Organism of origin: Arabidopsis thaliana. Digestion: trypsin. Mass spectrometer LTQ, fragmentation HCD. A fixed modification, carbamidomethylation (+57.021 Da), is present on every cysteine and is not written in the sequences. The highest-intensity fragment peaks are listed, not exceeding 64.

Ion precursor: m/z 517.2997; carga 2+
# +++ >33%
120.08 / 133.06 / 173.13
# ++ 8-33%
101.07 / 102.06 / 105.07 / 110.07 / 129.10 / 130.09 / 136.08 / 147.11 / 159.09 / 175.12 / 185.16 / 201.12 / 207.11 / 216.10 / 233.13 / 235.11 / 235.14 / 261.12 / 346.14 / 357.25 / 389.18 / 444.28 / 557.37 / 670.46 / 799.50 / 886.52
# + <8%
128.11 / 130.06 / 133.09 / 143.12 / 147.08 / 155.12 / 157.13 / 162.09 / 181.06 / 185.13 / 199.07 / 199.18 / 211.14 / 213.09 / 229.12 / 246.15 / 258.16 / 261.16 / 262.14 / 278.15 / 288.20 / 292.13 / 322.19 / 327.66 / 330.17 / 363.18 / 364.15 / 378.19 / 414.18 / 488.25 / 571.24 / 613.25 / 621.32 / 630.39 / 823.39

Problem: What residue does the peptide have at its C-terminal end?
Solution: K (lysine).

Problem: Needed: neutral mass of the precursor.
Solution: Taking the proton mass 1.00728 off the m/z and then multiplying by 2 gives 1032.585 Da.

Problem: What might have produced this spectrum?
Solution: FSELISPIK (prob. 0.99)

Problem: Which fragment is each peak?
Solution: 102.06 is E immonium | 120.08 is F immonium | 129.10 is y1-H2O | 130.09 is y1-NH3 | 147.11 is y1 | 207.11 is a2 | 235.11 is b2 | 330.17 is internal SEL | 346.14 is b3-H2O | 357.25 is y3 | 364.15 is b3 | 444.28 is y4 | 557.37 is y5 | 670.46 is y6 | 799.50 is y7 | 886.52 is y8

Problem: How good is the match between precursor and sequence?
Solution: Since the calculated m/z is 517.3001, the error works out to -0.7 ppm.

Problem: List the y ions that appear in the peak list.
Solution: y1, y3, y4, y5, y6, y7 and y8.

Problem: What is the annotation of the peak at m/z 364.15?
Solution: That peak, m/z 364.15, is b3: the first 3 residues (FSE), charge 1+.